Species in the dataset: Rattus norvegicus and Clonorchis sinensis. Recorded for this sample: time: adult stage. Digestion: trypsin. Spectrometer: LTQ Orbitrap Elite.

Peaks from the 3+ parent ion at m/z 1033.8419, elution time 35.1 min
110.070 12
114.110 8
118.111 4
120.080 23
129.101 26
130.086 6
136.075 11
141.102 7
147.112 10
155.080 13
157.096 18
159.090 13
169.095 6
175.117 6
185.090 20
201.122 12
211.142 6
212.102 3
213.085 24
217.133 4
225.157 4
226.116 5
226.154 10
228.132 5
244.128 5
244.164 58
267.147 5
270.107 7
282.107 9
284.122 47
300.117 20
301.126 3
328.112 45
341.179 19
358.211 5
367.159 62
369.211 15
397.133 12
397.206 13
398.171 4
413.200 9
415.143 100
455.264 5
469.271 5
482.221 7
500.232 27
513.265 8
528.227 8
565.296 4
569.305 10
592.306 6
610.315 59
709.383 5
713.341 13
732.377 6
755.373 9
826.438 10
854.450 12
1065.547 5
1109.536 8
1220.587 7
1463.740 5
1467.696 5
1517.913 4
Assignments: {"y_1+ +K": 147.11, "y_2+ +P": 244.16, "y_5+ +GPD": 513.27, "y_6+ +P": 610.32, "y_7+ +V": 709.38, "y_13++": 732.38, "b_2+ +SP": 185.09, "b_3+ +D": 300.12, "b_4+ +D": 415.14, "b_5+ +I": 528.23, "y_1-H2O+": 129.10, "y_1-NH3+": 130.09, "y_2-H2O+": 226.15, "y_3-H2O+": 341.18, "y_6-H2O+": 592.31, "b_3-H2O+": 282.11, "b_4-H2O+": 397.13, "a_2+": 157.10, "a_5+": 500.23, "internal PA-CO": 141.10, "internal PG": 155.08, "internal PA": 169.10, "internal IP": 211.14, "internal PD": 213.09, "internal IN": 228.13, "internal DK": 244.13, "internal GPD": 270.11, "internal PAD": 284.12, "internal NW": 301.13, "internal PDD": 328.11, "internal PFI": 358.21, "internal PGPD": 367.16, "internal DIPA": 397.21, "internal PPFI": 455.26, "internal PDKK": 469.27, "internal PPFIN": 569.31, "internal PDKKED": 713.34, "immonium F": 120.08, "immonium W": 159.09}
ID: SPDDIPADIPDKKEDPPFINWVPGPDPK
Probability correct: 0.90
Calculated monoisotopic mass: 3098.5237 Da | Mass error: -6.4 ppm | Share of listed intensity explained: 81% | Bond coverage: 10 of 27 | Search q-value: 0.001 | Neutral mass: 3098.504 Da